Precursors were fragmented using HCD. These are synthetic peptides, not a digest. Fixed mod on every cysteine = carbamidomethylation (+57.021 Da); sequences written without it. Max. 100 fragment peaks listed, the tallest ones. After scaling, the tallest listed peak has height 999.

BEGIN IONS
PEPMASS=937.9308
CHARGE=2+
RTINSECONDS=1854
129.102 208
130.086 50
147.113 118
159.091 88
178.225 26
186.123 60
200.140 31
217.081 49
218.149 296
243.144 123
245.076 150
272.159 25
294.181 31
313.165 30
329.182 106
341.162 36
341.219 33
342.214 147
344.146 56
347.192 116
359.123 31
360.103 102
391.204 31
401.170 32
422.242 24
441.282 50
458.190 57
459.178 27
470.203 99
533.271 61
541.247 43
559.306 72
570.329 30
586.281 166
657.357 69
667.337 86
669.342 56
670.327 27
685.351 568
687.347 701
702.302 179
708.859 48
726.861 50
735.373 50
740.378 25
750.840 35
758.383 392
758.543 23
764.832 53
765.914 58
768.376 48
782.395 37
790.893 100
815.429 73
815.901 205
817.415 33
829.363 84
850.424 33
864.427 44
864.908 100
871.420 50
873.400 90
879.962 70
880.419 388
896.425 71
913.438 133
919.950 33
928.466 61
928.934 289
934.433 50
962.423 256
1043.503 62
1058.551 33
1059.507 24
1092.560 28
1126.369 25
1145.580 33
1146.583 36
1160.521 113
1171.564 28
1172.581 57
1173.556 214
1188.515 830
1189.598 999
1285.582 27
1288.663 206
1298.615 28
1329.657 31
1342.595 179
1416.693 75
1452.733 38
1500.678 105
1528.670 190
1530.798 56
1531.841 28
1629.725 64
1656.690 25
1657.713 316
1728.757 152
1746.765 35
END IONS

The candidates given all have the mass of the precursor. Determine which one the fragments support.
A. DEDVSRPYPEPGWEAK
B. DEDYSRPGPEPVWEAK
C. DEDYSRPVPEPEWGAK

DEDVSRPYPEPGWEAK, labeled A. Looking at matched b and y ions, we get 26 for A, 15 for B and 15 for C.

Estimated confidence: 0.99
Peak identities: y1 at 147.113 | y2 at 218.149 | y3 at 347.192 | y4 at 533.271 | y6 at 687.347 | y8 at 913.438 | y10 at 1173.556 | y11 at 1329.657 | y12 at 1416.693 | y12++ at 708.859 | y13++ at 758.383 | y14++ at 815.901 | y15++ at 880.419 | b2 at 245.076 | b3 at 360.103 | b4 at 459.178 | b6 at 702.302 | b8 at 962.423 | b10 at 1188.515 | b11 at 1285.582 | b12 at 1342.595 | b13 at 1528.670 | b13++ at 764.832 | b14 at 1657.713 | b14++ at 829.363 | b15 at 1728.757 | y1-H2O at 129.102 | y1-NH3 at 130.086 | y2-H2O at 200.140 | y3-H2O at 329.182 | y6-H2O at 669.342 | y6-NH3 at 670.327 | y8-NH3 at 896.425 | y15-H2O++ at 871.420 | a2 at 217.081 | a8 at 934.433 | a10 at 1160.521 | a13 at 1500.678 | a14 at 1629.725 | precursor-H2O++ at 928.934 | PGW internal at 341.162 | EDV internal at 344.146 | EPGW internal at 470.203 | imm W at 159.091